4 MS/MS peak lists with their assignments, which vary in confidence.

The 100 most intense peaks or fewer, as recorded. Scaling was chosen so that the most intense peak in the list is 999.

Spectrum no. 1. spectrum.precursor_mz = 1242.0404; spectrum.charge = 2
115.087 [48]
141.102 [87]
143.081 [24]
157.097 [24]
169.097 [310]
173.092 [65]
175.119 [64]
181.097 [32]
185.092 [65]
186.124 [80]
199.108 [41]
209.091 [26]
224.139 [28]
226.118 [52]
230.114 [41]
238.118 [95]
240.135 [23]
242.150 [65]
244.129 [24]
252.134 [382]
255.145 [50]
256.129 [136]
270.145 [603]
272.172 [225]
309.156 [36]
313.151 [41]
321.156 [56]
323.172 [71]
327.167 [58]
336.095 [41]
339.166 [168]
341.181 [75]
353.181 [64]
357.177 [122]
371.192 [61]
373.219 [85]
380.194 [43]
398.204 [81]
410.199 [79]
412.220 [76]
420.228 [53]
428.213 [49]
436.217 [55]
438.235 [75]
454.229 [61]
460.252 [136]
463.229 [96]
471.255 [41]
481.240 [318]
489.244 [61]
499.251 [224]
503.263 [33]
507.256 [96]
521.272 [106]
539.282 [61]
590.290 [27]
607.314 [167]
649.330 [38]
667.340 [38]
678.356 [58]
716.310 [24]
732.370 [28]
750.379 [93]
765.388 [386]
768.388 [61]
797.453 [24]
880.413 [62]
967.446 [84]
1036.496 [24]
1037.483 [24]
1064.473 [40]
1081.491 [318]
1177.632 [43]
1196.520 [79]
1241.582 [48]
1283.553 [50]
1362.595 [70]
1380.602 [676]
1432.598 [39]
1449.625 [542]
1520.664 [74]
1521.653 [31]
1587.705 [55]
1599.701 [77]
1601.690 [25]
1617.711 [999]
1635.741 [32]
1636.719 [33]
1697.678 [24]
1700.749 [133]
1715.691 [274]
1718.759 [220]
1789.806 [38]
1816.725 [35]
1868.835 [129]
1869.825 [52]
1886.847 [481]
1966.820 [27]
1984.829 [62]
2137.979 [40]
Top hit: AASPATPATPAS[Phospho]PSDNSDSAFSTPR, probability 99%
Calculated mass: 2482.0649 Da
Cleavages seen: 20 of 24
Neutral mass: 2482.066 Da
Fragment ions: 115.087 [a2] | 141.102 [internal PA-CO] | 143.081 [b2] | 157.097 [internal SP-CO] | 169.097 [internal PA] | 173.092 [internal AT] | 175.119 [y1] | 181.097 [internal TP-H2O] | 185.092 [internal SP] | 199.108 [internal TP] | 230.114 [b3] | 238.118 [internal ASP-H2O] | 252.134 [internal PAT-H2O] | 255.145 [y2-NH3] | 256.129 [internal ASP] | 270.145 [internal PAT] | 272.172 [y2] | 309.156 [b4-H2O] | 327.167 [b4] | 336.095 [internal PAS[Phospho]] | 341.181 [internal ATPA] | 357.177 [internal SPAT] | 371.192 [internal TPAT] | 373.219 [y3] | 380.194 [b5-H2O] | 398.204 [b5] | 438.235 [internal PATPA] | 460.252 [y4] | 471.255 [a6] | 481.240 [b6-H2O] | 499.251 [b6] | 539.282 [internal PATPAT] | 590.290 [y5-NH3] | 607.314 [y5] | 649.330 [b8-H2O] | 667.340 [b8] | 678.356 [y6] | 750.379 [b9-H2O] | 765.388 [y7] | 768.388 [b9] | 880.413 [y8] | 967.446 [y9] | 1064.473 [y10-NH3] | 1081.491 [y10] | 1196.520 [y11] | 1283.553 [y12] | 1362.595 [y13-H2O] | 1380.602 [y13] | 1449.625 [y14-H3PO4] | 1520.664 [y15-H3PO4] | 1617.711 [y16-H3PO4] | 1697.678 [y16-H2O] | 1715.691 [y16] | 1718.759 [y17-H3PO4] | 1789.806 [y18-H3PO4] | 1816.725 [y17] | 1886.847 [y19-H3PO4] | 1966.820 [y19-H2O] | 1984.829 [y19]

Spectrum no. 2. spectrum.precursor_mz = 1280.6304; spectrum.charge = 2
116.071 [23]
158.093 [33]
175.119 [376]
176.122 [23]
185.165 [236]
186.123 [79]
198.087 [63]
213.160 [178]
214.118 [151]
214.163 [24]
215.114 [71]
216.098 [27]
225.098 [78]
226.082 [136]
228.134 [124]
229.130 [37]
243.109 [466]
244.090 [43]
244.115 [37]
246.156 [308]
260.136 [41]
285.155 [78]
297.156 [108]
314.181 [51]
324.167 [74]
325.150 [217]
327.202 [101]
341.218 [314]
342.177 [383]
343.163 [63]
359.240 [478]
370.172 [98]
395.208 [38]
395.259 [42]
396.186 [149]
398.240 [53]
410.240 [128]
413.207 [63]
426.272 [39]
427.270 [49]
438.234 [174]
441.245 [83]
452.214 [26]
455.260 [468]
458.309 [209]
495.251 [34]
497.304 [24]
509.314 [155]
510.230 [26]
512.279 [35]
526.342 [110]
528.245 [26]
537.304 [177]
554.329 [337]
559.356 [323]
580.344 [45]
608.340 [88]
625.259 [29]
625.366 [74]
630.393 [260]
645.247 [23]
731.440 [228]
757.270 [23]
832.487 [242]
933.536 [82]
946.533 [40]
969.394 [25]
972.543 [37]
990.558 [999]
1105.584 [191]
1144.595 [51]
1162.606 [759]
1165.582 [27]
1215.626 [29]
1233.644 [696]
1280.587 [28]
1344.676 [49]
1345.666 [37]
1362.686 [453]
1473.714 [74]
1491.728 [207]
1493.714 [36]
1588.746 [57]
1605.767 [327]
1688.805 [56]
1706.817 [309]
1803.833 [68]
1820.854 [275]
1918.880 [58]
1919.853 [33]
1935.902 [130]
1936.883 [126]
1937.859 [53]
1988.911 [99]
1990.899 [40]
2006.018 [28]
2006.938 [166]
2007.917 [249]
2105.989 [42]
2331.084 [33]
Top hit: LVQNVAN[Deamidated]NTNEEAGDGTTTATVLAR, probability 95%
Calculated mass: 2559.2413 Da
Cleavages seen: 23 of 24
Neutral mass: 2559.246 Da
Fragment ions: 158.093 [y1-NH3] | 175.119 [y1] | 176.122 [y1 13C] | 185.165 [a2] | 186.123 [internal NV-CO] | 198.087 [internal NT-H2O] | 213.160 [b2] | 214.118 [internal NV] | 214.163 [b2 13C] | 215.114 [internal QN-CO] | 216.098 [internal NT] | 228.134 [internal VQ] | 229.130 [y2-NH3] | 243.109 [internal QN] | 246.156 [y2] | 285.155 [internal NVA] | 341.218 [b3] | 342.177 [internal VQN] | 359.240 [y3] | 438.234 [b4-NH3] | 441.245 [internal VQNV] | 455.260 [b4] | 458.309 [y4] | 537.304 [b5-NH3] | 554.329 [b5] | 559.356 [y5] | 608.340 [b6-NH3] | 625.366 [b6] | 630.393 [y6] | 731.440 [y7] | 832.487 [y8] | 933.536 [y9] | 972.543 [y10-H2O] | 990.558 [y10] | 1105.584 [y11] | 1144.595 [y12-H2O] | 1162.606 [y12] | 1215.626 [y13-H2O] | 1233.644 [y13] | 1344.676 [y14-H2O] | 1362.686 [y14] | 1473.714 [y15-H2O] | 1491.728 [y15] | 1588.746 [y16-NH3] | 1605.767 [y16] | 1688.805 [y17-H2O] | 1706.817 [y17] | 1803.833 [y18-NH3] | 1820.854 [y18] | 1935.902 [y19] | 1988.911 [y20-H2O] | 2006.938 [y20] | 2105.989 [y21] | 2331.084 [y23-NH3]

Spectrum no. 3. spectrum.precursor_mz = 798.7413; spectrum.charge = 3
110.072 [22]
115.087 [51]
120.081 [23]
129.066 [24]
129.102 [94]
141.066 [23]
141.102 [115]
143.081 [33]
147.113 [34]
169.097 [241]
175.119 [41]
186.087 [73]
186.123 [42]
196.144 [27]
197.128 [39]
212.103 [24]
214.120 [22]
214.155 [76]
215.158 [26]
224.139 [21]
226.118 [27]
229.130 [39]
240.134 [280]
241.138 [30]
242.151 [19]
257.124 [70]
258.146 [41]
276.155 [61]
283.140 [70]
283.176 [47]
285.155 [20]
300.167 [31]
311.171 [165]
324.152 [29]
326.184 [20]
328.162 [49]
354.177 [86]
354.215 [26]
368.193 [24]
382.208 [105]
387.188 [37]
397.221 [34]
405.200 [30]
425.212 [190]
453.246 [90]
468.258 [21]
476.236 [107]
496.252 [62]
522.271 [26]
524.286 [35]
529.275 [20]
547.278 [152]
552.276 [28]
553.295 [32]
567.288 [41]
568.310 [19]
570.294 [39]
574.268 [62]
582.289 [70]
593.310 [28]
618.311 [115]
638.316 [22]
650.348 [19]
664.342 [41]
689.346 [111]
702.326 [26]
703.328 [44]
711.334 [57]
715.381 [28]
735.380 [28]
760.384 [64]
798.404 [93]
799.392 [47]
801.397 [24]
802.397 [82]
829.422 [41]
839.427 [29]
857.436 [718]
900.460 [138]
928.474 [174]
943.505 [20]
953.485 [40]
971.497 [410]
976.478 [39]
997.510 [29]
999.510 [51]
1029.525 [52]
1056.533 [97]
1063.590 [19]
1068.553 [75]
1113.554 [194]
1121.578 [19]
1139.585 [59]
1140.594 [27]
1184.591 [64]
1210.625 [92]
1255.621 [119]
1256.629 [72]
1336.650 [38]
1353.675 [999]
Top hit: KLSSMPAGGAAPAAAGGAAPAAAAAEEK, probability 99%
Calculated mass: 2393.2009 Da
Cleavages seen: 19 of 27
Neutral mass: 2393.202 Da
Fragment ions: 115.087 [internal AA-CO] | 129.066 [internal AG] | 129.102 [y1-H2O] | 141.102 [internal PA-CO] | 143.081 [internal AA] | 147.113 [y1] | 169.097 [internal PA] | 186.087 [internal AGG] | 214.120 [internal AAA] | 226.118 [internal PAG] | 240.134 [internal AAP] | 241.138 [internal AAP 13C] | 257.124 [internal AGGA] | 258.146 [y2-H2O] | 276.155 [y2] | 283.140 [internal PAGG] | 285.155 [internal AAAA] | 311.171 [internal AAPA] | 354.177 [internal PAGGA] | 368.193 [internal PAAAG] | 382.208 [internal PAAAA] | 387.188 [y3-H2O] | 405.200 [y3] | 425.212 [internal PAGGAA] | 453.246 [internal PAAAAA] | 476.236 [y4] | 529.275 [b5-H2O] | 570.294 [b13++] | 618.311 [y6] | 689.346 [y7] | 715.381 [b7] | 760.384 [y8] | 829.422 [b9] | 839.427 [y9-H2O] | 857.436 [y9] | 900.460 [b10] | 928.474 [y10] | 943.505 [a11] | 953.485 [b11-H2O] | 971.497 [b11] | 999.510 [y11] | 1056.533 [y12] | 1068.553 [b12] | 1113.554 [y13] | 1121.578 [b13-H2O] | 1139.585 [b13] | 1140.594 [b13 13C] | 1184.591 [y14] | 1210.625 [b14] | 1255.621 [y15] | 1256.629 [y15 13C]

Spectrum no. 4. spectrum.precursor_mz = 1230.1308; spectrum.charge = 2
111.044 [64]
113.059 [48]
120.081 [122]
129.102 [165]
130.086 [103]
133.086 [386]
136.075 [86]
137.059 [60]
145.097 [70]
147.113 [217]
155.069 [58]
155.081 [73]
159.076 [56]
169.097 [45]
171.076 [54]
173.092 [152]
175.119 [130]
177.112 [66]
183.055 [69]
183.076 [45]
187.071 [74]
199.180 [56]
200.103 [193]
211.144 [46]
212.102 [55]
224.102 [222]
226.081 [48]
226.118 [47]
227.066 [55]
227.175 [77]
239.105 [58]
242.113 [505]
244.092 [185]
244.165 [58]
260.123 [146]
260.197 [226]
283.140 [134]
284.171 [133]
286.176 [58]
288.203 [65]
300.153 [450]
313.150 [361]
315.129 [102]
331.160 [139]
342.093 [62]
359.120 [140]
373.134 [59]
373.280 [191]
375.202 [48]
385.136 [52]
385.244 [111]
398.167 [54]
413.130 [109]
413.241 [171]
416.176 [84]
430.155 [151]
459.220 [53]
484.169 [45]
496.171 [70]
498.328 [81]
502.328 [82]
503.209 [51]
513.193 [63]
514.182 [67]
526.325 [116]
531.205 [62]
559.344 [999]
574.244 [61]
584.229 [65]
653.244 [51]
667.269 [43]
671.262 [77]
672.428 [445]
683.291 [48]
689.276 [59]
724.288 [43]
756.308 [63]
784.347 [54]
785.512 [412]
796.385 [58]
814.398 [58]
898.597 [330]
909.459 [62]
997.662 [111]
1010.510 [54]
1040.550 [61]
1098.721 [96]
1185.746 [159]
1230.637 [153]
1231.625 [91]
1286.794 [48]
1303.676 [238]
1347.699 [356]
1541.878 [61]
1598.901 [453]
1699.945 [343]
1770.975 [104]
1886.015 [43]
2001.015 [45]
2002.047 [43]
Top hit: ASTAQDDATGD[Dehydrated]GTTSTVLLIGELLK, probability 80% or ASTAQDDATGDGT[Dehydrated]TSTVLLIGELLK, probability 10%
Same sequence; the site is what is uncertain.
Neutral mass: 2458.247 Da
Fragment ions under the best match: 129.102 [y1-H2O] | 130.086 [y1-NH3] | 145.097 [internal TA-CO] | 147.113 [y1] | 155.081 [internal TA-H2O] | 159.076 [b2] | 173.092 [internal TA] | 187.071 [internal DA] | 199.180 [internal LL-CO] | 200.103 [internal AQ] | 227.175 [internal LL] | 242.113 [b3-H2O] | 244.092 [internal QD] | 260.123 [b3] | 260.197 [y2] | 300.153 [internal IGE] | 313.150 [b4-H2O] | 315.129 [internal AQD] | 331.160 [b4] | 359.120 [internal QDD] | 373.280 [y3] | 413.241 [internal LIGE] | 416.176 [internal TAQD] | 430.155 [internal AQDD] | 459.220 [b5] | 502.328 [y4] | 559.344 [y5] | 574.244 [b6] | 671.262 [b7-H2O] | 672.428 [y6] | 689.276 [b7] | 785.512 [y7] | 898.597 [y8] | 997.662 [y9] | 1098.721 [y10] | 1185.746 [y11] | 1286.794 [y12] | 1541.878 [y15] | 1598.901 [y16] | 1699.945 [y17] | 1770.975 [y18] | 1886.015 [y19]

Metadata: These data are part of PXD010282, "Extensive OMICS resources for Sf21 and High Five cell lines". The study's record names Spodoptera frugiperda and Trichoplusia ni. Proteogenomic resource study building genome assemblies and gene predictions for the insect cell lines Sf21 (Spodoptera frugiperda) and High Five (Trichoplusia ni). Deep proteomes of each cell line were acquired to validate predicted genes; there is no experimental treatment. The digestion used trypsin. Fragment peaks have been charge-reduced to 1+ wherever their charge could be determined.